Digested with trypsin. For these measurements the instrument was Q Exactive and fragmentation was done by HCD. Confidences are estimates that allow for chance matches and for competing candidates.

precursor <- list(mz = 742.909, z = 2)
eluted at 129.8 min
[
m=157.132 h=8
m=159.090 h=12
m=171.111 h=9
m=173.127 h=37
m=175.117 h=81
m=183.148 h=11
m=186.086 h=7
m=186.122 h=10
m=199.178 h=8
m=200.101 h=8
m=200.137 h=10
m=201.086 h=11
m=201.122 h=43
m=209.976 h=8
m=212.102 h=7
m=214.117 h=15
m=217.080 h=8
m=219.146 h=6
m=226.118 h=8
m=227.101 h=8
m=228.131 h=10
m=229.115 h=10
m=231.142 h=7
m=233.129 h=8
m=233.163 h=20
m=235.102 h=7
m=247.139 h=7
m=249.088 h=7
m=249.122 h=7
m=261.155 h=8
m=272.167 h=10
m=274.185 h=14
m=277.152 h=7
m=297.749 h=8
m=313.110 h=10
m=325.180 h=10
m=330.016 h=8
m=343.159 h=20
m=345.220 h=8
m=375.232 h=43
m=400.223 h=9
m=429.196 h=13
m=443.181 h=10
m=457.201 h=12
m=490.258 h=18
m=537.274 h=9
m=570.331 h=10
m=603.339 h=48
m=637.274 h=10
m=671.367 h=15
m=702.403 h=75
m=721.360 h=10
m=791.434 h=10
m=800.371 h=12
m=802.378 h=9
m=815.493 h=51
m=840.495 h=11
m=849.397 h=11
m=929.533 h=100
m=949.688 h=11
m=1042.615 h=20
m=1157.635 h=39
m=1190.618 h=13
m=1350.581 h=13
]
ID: GGVNDLNLVIDSIR [0.99]
Mods: none; Monoisotopic mass: 1483.7995 Da; Explained intensity: 60%; Neutral mass: 1483.803 Da
What each peak is:
175.117  y1
375.232  y3
490.258  y4
603.339  y5
702.403  y6
815.493  y7
929.533  y8
1042.615  y9
1157.635  y10
214.117  b3
443.181  b5
186.122  a3
173.127  internal-SI-CO
200.137  internal-LN-CO
201.122  internal-SI
228.131  internal-LN
229.115  internal-DL
343.159  internal-NDL
457.201  internal-NDLN